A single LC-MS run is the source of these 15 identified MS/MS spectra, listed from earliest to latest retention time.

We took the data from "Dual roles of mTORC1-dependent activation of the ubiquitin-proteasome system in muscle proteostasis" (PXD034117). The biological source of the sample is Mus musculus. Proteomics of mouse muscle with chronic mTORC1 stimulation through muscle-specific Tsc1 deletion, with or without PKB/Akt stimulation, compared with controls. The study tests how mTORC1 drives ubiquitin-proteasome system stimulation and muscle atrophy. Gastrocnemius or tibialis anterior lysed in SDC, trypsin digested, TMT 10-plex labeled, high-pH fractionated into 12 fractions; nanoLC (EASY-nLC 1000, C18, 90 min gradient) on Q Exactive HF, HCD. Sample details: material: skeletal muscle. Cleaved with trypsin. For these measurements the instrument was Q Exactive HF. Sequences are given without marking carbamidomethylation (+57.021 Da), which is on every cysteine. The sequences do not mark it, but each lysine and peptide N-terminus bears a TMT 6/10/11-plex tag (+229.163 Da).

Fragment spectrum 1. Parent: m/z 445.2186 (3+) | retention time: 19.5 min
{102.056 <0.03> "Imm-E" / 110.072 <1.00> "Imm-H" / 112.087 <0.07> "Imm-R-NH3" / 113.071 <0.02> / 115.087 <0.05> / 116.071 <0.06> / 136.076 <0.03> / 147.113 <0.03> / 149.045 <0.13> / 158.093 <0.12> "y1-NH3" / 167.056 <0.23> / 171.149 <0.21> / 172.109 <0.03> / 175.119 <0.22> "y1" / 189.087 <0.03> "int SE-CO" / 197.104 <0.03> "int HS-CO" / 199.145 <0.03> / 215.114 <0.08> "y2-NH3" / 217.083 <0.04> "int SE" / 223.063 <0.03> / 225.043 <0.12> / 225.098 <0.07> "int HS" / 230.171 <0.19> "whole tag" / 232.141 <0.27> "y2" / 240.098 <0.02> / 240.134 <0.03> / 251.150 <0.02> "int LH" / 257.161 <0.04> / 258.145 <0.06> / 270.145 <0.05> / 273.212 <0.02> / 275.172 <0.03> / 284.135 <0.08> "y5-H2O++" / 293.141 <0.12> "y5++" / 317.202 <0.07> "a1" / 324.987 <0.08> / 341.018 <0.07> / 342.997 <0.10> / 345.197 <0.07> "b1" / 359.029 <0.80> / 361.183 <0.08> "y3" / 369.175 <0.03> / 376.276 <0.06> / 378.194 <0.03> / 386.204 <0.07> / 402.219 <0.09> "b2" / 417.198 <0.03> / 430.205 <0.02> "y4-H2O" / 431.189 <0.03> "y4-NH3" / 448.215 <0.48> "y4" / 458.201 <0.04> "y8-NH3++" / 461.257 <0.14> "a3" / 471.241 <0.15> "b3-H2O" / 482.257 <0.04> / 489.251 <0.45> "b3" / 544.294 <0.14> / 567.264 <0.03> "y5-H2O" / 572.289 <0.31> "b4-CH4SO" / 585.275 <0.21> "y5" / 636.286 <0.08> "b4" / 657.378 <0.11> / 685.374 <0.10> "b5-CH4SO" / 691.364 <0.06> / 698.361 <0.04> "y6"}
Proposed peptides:
  DGSM[Oxidation]LHSEGR (prob. 0.99)
Mass error: +3.3 ppm
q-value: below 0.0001

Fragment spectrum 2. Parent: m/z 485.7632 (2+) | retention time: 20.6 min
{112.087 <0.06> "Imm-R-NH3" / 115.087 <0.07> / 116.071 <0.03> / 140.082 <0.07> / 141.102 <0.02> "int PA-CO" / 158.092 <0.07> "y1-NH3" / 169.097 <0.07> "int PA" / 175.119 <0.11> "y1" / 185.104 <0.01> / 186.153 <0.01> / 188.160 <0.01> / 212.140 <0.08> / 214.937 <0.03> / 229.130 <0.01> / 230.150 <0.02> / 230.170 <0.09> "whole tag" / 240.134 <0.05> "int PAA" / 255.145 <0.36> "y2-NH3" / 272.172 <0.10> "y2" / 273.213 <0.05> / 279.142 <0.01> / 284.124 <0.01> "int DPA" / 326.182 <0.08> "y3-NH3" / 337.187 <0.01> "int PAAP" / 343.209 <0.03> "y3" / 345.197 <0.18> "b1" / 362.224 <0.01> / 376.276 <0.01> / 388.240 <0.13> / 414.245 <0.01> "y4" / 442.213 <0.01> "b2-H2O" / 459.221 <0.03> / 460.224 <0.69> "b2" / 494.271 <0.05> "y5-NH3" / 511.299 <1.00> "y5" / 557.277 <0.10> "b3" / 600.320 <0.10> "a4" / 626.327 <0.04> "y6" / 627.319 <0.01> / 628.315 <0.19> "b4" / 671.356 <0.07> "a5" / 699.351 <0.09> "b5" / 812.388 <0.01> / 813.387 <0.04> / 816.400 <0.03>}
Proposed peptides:
  DDPAAPR (prob. 0.99)
Mass error: +3.7 ppm
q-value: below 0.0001

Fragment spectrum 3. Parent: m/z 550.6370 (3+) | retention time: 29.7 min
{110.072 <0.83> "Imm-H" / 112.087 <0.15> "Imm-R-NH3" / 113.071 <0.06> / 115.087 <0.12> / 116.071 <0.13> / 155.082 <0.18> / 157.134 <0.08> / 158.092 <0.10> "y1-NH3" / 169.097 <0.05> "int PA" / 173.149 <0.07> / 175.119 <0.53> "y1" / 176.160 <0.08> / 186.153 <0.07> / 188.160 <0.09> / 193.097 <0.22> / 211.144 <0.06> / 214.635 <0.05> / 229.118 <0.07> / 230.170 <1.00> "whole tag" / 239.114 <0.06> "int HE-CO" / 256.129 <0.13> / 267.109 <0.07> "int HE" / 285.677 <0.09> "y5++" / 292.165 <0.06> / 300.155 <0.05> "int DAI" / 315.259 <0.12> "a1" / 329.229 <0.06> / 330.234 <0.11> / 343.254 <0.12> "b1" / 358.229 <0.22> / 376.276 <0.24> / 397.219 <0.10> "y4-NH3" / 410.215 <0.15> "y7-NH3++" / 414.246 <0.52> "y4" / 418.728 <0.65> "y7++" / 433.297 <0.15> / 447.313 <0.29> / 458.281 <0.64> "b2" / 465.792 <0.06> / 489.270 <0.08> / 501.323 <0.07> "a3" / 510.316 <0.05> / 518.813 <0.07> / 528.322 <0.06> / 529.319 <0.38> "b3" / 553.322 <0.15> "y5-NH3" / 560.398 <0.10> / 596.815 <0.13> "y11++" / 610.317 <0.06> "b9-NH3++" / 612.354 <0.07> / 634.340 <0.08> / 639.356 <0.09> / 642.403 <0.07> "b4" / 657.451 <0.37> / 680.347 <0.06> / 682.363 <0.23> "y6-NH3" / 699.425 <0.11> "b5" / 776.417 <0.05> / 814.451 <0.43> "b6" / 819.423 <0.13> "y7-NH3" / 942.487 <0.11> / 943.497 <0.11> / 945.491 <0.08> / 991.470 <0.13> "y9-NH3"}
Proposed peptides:
  LDAIGDHERPAAR (prob. 0.99)
Mass error: +2.6 ppm
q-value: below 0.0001

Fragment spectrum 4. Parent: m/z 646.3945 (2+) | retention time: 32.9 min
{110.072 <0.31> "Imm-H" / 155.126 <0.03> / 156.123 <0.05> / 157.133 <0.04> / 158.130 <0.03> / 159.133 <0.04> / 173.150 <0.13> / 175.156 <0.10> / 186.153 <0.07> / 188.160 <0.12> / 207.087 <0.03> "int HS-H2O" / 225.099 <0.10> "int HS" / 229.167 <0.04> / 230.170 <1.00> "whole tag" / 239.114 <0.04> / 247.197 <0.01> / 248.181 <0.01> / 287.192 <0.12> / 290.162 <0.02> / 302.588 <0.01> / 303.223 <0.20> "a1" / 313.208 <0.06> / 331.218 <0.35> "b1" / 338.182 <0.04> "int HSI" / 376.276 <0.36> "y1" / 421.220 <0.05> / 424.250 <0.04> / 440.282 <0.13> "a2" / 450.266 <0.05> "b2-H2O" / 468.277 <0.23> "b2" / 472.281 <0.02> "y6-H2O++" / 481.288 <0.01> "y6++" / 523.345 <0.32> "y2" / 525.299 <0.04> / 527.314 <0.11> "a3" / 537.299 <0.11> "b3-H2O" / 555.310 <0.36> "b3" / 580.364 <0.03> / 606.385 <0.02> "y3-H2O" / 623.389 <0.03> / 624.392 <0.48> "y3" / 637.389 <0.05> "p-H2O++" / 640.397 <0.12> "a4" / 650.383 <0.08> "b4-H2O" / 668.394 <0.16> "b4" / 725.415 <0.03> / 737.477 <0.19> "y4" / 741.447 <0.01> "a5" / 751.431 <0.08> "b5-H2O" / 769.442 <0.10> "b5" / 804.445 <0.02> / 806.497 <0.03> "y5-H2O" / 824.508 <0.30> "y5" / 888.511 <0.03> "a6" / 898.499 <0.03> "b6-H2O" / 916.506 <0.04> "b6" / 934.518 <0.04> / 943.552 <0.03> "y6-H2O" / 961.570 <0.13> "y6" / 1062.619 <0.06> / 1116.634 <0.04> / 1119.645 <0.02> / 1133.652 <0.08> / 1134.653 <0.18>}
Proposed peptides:
  THSITFK (prob. 0.99)
Mass error: +3.3 ppm
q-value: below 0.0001

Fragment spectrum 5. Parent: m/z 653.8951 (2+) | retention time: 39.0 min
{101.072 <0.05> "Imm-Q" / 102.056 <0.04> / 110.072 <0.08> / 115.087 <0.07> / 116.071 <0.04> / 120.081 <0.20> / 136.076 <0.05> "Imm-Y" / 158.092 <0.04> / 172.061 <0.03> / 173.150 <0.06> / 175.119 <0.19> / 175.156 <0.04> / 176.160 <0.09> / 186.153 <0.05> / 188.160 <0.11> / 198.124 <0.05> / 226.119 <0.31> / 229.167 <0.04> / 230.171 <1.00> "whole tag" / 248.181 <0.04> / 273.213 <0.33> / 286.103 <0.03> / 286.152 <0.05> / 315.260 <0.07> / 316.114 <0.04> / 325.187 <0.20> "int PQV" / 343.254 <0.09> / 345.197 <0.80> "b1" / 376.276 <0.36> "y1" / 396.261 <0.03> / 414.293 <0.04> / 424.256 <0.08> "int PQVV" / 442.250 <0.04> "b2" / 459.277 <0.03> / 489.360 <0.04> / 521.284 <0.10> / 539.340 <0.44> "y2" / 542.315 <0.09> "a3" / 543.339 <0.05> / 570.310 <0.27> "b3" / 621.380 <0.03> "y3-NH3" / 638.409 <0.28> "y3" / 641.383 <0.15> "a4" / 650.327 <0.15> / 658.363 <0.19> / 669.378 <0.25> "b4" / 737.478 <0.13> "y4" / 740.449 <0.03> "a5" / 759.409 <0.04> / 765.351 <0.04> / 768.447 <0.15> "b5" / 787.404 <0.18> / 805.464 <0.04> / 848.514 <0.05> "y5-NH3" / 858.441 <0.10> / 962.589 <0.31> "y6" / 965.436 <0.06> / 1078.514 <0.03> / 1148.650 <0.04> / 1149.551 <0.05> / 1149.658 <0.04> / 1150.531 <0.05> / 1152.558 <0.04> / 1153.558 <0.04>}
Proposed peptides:
  DPQVVYK (prob. 0.99)
Mass error: +4.4 ppm
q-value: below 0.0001
Likely co-fragmented peptide: LAEDEAFQR (2+, m/z 654.35): y1 175.119, b2 414.293, y4 521.284, b3 543.339, y5 650.327, b4 658.363, y6 765.351, b5 787.404, b6 858.441, y8 965.436

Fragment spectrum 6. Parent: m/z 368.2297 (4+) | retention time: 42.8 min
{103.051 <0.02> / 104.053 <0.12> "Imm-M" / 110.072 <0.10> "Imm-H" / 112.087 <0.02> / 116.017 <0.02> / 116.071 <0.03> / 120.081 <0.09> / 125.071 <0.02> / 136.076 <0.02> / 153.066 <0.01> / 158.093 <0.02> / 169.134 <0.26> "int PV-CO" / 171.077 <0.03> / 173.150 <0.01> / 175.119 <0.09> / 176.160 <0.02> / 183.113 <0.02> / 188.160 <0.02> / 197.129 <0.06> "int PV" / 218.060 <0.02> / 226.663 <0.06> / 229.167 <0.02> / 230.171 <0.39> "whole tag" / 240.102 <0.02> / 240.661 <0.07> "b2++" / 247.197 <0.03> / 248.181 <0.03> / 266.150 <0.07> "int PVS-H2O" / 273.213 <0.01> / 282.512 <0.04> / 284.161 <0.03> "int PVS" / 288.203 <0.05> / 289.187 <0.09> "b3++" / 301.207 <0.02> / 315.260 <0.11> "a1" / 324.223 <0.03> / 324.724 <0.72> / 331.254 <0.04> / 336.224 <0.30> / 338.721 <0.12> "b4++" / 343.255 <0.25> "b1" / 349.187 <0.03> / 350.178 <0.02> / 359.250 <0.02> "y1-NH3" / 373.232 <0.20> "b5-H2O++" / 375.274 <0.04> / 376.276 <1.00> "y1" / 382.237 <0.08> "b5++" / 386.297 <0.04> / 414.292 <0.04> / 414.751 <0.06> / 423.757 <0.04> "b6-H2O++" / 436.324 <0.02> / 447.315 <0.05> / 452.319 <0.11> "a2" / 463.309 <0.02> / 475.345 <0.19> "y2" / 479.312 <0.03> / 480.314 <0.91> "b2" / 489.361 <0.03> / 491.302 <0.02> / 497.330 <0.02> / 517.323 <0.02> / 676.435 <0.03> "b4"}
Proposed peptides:
  IHPVSTMVK (prob. 0.99)
Mass error: +3.8 ppm
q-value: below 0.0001

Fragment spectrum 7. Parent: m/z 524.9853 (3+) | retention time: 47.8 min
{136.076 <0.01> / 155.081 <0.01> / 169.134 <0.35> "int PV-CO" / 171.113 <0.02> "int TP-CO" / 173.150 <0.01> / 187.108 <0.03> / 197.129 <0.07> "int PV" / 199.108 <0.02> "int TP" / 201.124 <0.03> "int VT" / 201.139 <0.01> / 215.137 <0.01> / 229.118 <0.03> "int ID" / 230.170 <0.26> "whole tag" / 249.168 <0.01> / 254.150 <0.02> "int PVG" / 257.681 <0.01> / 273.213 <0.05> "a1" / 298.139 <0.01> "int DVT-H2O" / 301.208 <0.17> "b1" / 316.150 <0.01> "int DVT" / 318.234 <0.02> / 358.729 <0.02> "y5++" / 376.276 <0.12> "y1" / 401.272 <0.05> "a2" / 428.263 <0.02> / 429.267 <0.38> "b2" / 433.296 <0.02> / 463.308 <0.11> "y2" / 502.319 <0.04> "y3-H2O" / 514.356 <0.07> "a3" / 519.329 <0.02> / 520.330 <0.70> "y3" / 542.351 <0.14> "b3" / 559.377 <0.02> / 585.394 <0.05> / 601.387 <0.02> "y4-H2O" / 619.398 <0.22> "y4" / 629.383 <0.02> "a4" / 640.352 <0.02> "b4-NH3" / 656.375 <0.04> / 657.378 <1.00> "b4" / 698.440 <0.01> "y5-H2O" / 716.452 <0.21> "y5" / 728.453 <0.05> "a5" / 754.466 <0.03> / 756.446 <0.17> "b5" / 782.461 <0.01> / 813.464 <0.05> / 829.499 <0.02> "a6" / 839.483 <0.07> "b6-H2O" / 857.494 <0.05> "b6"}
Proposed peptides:
  AQIDVTPVGSK (prob. 0.99)
Mass error: +3.3 ppm
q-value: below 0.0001

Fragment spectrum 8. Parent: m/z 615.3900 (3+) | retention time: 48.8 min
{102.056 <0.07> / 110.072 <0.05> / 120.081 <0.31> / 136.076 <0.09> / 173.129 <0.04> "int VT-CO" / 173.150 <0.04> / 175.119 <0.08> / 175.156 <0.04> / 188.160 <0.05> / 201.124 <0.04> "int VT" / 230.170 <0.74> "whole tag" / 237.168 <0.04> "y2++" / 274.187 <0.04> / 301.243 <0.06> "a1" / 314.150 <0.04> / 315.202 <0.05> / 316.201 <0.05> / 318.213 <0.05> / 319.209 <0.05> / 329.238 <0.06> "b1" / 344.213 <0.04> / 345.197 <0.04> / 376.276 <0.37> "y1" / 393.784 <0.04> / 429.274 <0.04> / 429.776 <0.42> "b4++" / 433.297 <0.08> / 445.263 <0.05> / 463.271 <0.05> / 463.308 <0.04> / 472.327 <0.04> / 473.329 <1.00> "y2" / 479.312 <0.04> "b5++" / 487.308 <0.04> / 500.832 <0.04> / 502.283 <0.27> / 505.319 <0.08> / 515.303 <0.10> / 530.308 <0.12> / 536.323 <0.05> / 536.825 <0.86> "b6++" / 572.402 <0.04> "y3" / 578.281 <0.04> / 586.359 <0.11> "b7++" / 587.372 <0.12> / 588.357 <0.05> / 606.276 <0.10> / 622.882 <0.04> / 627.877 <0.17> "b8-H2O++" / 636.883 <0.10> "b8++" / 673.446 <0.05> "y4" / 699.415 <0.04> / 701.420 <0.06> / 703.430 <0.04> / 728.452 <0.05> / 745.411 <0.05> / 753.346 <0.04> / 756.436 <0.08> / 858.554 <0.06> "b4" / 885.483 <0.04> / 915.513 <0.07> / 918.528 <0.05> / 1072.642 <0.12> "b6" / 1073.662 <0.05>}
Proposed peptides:
  VKGDVDVTVPK (prob. 0.98)
Mass error: +5.1 ppm
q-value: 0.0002

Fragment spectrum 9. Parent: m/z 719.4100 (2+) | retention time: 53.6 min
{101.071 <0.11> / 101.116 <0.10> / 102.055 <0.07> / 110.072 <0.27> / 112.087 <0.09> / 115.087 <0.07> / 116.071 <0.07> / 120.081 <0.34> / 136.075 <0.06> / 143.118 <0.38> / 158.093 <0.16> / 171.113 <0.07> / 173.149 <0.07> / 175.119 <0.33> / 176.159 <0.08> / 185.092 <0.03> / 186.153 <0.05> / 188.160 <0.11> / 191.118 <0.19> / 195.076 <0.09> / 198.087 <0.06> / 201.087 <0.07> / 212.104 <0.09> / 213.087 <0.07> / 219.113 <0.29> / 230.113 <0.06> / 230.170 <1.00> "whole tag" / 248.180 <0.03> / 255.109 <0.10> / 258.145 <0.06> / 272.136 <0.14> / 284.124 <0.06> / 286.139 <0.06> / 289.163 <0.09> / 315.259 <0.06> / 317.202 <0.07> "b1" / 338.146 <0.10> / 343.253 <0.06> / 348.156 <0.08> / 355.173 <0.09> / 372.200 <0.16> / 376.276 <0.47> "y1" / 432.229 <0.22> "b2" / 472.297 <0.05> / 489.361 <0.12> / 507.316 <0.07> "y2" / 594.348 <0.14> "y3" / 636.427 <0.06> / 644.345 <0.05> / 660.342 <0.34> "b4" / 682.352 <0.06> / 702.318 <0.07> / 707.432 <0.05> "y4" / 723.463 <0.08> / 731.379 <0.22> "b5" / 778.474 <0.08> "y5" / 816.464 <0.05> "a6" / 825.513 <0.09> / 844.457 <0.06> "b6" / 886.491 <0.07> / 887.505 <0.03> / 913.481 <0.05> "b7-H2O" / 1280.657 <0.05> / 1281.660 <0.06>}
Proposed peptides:
  SDLDAISMK (prob. 0.99)
Mass error: +7.2 ppm
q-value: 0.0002

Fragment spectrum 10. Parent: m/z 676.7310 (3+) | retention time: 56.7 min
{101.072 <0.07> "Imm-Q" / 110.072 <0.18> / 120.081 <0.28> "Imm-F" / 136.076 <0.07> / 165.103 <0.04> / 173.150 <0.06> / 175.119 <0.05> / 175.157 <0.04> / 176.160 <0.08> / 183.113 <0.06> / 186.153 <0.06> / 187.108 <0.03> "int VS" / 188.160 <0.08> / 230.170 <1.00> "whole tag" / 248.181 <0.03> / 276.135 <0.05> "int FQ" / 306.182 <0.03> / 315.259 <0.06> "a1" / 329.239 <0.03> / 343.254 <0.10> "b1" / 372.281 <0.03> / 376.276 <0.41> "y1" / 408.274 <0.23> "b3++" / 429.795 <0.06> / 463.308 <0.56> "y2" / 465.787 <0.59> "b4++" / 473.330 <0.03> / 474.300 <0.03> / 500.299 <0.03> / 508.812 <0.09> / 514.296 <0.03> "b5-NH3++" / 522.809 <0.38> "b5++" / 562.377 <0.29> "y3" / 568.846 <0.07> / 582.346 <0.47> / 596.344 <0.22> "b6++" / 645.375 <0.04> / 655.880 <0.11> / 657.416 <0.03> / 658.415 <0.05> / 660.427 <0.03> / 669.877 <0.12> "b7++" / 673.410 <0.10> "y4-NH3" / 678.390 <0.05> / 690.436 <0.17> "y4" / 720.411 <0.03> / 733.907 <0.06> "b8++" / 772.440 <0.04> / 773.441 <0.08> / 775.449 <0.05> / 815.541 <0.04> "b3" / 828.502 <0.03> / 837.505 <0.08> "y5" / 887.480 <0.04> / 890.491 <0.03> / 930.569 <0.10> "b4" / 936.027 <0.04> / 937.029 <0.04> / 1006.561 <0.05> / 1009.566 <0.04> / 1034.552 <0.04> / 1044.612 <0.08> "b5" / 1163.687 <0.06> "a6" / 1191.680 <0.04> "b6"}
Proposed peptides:
  LKDDNFFQVSK (prob. 0.99)
Mass error: +2.5 ppm
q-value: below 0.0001

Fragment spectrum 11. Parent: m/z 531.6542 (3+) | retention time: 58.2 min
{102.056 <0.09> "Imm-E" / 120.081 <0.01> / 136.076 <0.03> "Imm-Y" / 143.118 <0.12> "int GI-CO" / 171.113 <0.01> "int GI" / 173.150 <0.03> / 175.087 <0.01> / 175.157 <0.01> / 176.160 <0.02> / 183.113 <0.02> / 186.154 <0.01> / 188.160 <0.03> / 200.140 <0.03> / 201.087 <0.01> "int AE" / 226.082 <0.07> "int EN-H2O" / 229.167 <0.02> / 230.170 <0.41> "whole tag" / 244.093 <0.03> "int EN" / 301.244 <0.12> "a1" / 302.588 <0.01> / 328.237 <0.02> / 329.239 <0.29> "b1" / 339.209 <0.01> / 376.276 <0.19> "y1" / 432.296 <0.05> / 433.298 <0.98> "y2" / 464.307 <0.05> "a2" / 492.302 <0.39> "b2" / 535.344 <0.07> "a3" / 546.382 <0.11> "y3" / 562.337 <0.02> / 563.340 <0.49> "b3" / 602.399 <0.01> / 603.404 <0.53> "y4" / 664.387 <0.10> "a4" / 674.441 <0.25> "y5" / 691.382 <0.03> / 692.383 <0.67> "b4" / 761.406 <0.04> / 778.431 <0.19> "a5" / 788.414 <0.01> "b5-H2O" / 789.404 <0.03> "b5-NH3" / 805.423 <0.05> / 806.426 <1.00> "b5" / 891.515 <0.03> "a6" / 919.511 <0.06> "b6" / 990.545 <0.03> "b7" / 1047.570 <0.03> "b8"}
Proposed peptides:
  VYAENIAGIGK (prob. 0.99)
Mass error: +4.3 ppm
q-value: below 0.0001

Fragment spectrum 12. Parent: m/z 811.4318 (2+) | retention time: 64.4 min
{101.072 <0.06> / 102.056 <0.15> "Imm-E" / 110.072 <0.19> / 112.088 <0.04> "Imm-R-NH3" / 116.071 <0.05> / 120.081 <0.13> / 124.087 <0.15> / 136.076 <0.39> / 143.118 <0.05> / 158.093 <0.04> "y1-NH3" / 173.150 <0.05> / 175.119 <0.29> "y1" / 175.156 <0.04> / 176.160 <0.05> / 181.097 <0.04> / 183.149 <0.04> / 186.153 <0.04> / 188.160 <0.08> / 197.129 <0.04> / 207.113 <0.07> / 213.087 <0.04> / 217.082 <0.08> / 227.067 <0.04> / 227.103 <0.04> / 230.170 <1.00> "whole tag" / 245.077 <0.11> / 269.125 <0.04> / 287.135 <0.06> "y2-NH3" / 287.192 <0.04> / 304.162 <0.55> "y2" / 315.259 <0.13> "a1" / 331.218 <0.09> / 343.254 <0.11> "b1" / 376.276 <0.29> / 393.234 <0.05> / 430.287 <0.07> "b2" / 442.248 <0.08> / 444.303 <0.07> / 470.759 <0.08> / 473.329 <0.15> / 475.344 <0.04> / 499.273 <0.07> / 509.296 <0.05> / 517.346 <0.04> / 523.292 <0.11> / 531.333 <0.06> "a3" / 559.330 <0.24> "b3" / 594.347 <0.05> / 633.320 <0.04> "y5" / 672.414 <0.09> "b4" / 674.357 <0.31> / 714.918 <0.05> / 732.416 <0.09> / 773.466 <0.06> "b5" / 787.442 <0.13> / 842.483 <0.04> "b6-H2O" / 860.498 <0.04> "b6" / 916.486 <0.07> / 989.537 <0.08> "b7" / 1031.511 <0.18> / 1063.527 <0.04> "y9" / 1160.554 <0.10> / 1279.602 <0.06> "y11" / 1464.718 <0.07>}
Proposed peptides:
  ISELTSELTDER (prob. 0.99)
Mass error: +5.0 ppm
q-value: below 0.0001

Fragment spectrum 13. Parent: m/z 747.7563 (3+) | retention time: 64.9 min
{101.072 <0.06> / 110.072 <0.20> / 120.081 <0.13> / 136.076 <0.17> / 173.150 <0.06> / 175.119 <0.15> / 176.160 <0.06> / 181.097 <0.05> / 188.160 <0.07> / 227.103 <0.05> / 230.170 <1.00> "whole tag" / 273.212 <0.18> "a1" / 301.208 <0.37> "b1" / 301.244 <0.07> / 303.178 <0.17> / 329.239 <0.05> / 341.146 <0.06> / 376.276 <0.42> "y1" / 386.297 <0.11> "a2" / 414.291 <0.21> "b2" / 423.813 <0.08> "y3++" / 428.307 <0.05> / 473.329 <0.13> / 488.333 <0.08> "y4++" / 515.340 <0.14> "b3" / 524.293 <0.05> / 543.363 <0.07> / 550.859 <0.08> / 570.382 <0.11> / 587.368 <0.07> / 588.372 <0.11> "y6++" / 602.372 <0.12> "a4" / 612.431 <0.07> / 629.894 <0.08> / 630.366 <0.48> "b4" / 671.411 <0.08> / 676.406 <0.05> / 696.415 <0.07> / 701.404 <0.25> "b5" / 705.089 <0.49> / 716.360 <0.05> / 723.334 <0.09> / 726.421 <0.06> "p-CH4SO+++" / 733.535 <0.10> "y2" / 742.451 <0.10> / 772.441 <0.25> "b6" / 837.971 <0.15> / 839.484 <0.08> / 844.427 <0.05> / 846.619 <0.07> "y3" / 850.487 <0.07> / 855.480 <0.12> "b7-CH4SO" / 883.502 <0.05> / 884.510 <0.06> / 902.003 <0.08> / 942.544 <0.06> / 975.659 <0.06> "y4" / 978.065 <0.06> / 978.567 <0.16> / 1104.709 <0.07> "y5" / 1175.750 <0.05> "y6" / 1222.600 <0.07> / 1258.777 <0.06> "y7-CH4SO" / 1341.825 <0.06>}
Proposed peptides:
  AITDAAM[Oxidation]M[Oxidation]AEELKK (prob. 0.99)
Mass error: +4.7 ppm
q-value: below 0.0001

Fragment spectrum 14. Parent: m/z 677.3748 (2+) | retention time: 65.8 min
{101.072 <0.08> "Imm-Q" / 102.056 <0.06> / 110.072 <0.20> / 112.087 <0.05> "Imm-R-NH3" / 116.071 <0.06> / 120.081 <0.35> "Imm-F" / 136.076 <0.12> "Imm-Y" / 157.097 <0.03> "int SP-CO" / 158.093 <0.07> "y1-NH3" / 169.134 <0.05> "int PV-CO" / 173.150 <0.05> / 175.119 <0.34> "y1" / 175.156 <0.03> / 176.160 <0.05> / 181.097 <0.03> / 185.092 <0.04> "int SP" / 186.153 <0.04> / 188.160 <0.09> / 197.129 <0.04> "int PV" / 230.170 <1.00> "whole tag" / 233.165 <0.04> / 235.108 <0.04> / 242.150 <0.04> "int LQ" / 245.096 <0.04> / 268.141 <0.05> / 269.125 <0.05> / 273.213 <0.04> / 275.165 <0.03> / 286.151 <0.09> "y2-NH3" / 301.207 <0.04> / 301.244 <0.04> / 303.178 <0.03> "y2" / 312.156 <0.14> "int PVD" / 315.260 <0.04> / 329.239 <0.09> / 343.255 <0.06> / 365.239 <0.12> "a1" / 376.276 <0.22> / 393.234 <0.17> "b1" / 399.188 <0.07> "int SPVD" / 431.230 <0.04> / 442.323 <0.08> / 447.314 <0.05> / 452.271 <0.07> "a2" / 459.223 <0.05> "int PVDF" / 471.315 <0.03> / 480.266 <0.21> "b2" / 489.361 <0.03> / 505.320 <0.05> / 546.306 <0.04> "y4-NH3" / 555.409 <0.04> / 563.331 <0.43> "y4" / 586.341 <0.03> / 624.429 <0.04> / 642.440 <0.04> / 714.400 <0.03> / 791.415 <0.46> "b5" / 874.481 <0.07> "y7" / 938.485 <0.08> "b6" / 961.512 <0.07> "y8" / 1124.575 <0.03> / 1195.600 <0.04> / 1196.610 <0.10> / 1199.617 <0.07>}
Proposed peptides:
  YSPVDFLQR (prob. 0.99)
Mass error: +4.4 ppm
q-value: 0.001

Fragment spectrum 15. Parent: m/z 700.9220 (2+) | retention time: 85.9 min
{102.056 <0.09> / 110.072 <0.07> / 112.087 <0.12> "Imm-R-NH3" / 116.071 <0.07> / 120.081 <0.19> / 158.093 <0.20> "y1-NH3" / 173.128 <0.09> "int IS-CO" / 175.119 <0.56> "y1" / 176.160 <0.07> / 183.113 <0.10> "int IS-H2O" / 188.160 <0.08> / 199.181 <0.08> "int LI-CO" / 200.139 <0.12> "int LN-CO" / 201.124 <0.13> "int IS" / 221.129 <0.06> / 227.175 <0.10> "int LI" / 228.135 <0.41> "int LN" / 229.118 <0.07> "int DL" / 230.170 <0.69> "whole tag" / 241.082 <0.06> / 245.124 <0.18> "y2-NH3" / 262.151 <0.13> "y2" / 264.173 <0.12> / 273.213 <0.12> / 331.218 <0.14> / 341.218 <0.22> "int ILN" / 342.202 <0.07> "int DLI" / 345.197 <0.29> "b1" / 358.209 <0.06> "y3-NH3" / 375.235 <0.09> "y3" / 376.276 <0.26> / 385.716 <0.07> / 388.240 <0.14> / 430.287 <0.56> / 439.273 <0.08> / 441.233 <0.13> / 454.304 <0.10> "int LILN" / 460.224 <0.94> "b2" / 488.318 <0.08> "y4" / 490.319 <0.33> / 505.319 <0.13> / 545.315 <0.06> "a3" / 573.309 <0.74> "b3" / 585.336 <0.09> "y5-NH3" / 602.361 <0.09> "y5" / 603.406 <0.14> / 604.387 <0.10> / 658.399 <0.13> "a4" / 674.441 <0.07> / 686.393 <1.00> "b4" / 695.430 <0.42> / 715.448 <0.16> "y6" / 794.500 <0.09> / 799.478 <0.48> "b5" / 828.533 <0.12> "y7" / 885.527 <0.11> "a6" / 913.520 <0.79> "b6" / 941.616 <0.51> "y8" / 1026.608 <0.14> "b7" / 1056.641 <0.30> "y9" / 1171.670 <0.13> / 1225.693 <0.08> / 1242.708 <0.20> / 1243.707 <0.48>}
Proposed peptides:
  DDLILNIISR (prob. 0.99)
Mass error: +4.1 ppm
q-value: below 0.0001